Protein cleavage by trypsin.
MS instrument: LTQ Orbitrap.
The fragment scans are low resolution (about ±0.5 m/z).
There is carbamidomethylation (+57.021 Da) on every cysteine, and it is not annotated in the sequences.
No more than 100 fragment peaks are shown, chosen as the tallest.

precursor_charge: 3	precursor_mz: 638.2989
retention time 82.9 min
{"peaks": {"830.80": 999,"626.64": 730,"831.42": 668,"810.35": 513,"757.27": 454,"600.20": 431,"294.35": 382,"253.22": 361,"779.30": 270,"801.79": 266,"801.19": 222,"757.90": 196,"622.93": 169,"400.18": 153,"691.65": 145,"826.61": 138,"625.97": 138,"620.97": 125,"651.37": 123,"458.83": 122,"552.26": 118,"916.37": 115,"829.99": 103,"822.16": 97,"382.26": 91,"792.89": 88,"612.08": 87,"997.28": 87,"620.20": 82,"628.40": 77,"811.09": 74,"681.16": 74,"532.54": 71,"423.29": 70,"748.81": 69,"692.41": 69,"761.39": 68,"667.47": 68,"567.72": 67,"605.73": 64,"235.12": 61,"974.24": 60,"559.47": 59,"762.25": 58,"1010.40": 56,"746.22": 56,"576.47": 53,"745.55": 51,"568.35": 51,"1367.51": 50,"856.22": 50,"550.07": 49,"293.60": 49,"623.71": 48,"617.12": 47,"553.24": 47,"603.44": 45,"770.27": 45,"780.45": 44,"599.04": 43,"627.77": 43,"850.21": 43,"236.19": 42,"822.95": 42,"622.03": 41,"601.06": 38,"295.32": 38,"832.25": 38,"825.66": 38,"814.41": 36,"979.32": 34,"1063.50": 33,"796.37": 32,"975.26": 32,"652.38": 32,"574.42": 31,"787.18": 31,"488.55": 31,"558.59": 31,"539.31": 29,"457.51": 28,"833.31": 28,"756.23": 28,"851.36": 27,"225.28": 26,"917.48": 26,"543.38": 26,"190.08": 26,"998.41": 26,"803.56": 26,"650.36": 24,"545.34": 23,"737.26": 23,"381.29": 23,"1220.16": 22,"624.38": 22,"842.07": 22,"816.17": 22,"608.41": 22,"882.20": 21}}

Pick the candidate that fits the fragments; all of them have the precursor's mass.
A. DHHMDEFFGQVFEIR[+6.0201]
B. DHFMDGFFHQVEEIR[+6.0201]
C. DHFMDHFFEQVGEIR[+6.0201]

The answer is DHFMDGFFHQVEEIR[+6.0201], option B. Compare the matched b and y ions: 10 for A, 21 for B and 12 for C.

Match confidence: very strong, 99%
Fragment matches: 830.80 is y13(2+) | 810.35 is b13(2+) | 757.27 is y12(2+) | 600.20 is y14(3+) | 294.35 is y2 | 253.22 is b2 | 779.30 is y6 | 801.19 is b13-18(2+) | 622.93 is b10-18(2+) | 400.18 is b3 | 691.65 is y11(2+) | 651.37 is y5 | 458.83 is y7(2+) | 552.26 is y4 | 916.37 is y7 | 382.26 is b3-18 | 997.28 is b8 | 423.29 is y3 | 761.39 is y6-18 | 567.72 is b9(2+) | 235.12 is b2-18 | 553.24 is y4 iso1 | 780.45 is y6 iso1 | 850.21 is b7 | 1063.50 is y8 | 652.38 is y5 iso1 | 851.36 is b7 iso1 | 917.48 is y7 iso1 | 998.41 is b8 iso1